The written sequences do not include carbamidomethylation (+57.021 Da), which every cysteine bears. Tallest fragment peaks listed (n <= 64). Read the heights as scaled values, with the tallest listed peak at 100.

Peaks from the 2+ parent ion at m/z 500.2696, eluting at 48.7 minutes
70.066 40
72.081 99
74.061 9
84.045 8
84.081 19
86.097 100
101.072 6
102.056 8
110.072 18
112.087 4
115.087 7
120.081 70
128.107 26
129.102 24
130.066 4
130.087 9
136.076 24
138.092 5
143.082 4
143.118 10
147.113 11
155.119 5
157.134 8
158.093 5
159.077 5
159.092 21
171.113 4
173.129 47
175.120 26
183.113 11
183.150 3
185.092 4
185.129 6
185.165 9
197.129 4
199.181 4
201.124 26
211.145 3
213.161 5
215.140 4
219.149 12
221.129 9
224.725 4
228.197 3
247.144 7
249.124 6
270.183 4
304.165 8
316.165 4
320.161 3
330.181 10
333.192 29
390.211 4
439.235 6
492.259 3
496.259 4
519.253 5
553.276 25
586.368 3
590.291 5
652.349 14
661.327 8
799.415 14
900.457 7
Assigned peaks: [(147.113, "y1 +K"), (333.192, "y2 +W"), (496.259, "y3 +Y"), (553.276, "y4 +G"), (652.349, "y5 +V"), (799.415, "y6 +F"), (900.457, "y7 +T"), (201.124, "b2 +VT"), (129.102, "y1-H2O"), (130.087, "y1-NH3"), (316.165, "y2-NH3"), (183.113, "b2-H2O"), (330.181, "b3-H2O"), (173.129, "a2"), (219.149, "internal FV-CO"), (221.129, "internal TF-CO"), (247.144, "internal FV"), (249.124, "internal TF"), (304.165, "internal FVG"), (320.161, "internal VGY"), (72.081, "imm V"), (74.061, "imm T"), (84.081, "imm K-NH3"), (120.081, "imm F"), (136.076, "imm Y"), (159.092, "imm W")]
Possible peptides:
#1 VTFVGYWK (confidence 0.99)
Bond coverage: 7 of 7 | Observed mass: 998.525 Da | Stretches of unproven order: none

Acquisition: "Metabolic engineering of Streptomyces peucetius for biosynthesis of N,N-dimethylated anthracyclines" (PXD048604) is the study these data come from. In terms of species, the sample is from Streptomyces peucetius subsp. caesius. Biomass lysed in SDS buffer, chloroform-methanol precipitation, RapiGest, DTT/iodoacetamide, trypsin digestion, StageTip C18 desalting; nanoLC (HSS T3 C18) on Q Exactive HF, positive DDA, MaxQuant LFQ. The sample was digested using trypsin. MS/MS on Q Exactive HF, fragmentation by HCD.